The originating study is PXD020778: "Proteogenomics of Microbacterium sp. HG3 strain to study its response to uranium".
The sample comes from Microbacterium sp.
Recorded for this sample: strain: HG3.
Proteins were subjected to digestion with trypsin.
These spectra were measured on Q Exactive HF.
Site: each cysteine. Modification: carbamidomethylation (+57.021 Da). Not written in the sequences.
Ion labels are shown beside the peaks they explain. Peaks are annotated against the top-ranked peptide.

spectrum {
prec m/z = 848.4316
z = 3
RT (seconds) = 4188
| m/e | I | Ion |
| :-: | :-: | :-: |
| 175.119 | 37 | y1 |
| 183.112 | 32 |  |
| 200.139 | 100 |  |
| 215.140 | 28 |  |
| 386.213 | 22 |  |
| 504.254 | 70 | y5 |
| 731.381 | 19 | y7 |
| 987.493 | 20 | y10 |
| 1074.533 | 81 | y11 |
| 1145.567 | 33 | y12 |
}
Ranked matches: {"LADGTAQLATGAQSLASGAQQVSAGNR": "about even, 60%"}
Measured neutral mass: 2542.273 Da